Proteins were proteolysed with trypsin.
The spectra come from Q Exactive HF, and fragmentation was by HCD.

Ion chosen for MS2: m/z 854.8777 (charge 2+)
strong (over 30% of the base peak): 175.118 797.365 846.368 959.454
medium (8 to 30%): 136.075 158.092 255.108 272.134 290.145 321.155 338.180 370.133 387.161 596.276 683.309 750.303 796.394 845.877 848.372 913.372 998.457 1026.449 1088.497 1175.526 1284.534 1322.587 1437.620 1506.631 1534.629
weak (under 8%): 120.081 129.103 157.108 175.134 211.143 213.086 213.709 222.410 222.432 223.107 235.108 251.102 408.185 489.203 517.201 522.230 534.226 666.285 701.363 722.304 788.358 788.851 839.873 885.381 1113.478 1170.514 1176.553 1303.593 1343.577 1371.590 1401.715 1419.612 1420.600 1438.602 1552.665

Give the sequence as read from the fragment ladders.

The precursor is at m/z 854.8777, its charge is 2+, and its neutral mass is 1707.741 Da.

Starting from water plus a proton (19.018), the y series reads from the C-terminus:
y1 175.118: +156.100 = R
y2 338.180: +163.062 = Y
y ion 596.276: +258.096 = maybe E + E
y ion 683.309: +87.033 = S
y ion 796.394: +113.085 = L/I
y ion 959.454: +163.060 = Y
y ion 1088.497: +129.043 = E
y ion 1175.526: +87.029 = S
y ion 1322.587: +147.061 = F
y ion 1437.620: +115.033 = D
Beyond the last y ion, up to the whole peptide (MH+): 271.13 = a gap, perhaps D + R

b ladder (N-terminus first), start = proton (1.007):
b2 272.134: +271.127 = a gap, perhaps D + R
b3 387.161: +115.027 = D
b4 534.226: +147.065 = F
b6 750.303: +216.077 = a gap, perhaps D + T, or E + S
b7 913.372: +163.069 = Y
b8 1026.449: +113.077 = L/I
b9 1113.478: +87.029 = S
b10 1170.514: +57.036 = G
b12 1371.590: +201.076 = a gap, perhaps N + S
MH+ less water exceeds the last b ion by 319.15, corresponding to a gap, perhaps R + Y

What the steps support is (271.127 Da)DFSEYLSG(201.076 Da)YR; they leave the rest open. Read L as L or I.

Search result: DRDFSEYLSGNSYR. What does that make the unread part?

271.127 Da is DR, whose residues add up to 271.128.
201.076 Da is NS, whose residues add up to 201.075.
Total: 1707.749 Da calculated, 1707.741 Da from the precursor.

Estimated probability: 0.99
What each peak is:
y13++	797.365
y1	175.118
precursor-NH3++	846.368
y8	959.454
b3	387.161
b2-NH3	255.108
y6	683.309
b3-NH3	370.133
precursor-H2O++	845.877
y11	1322.587
imm. Y	136.075
y12	1437.620
y10	1175.526
b2	272.134
y7	796.394
b6	750.303
b8	1026.449
y9	1088.497
b7	913.372
y1-NH3	158.092
y5	596.276
a8	998.457
y2-NH3	321.155
y2	338.180
b11	1284.534
b13	1534.629
y3-NH3	408.185
y13-NH3++	788.851
b10	1170.514
y4-NH3	522.230
b9	1113.478
int(FS)	235.108
a12	1343.577
int(SY-CO)	223.107
y6-NH3	666.285
b12	1371.590
imm. F	120.081
a6	722.304
y12-NH3	1420.600
b4-NH3	517.201
y12-H2O	1419.612
y1-H2O	157.108
y13-H2O++	788.358
b4	534.226
int(SY)	251.102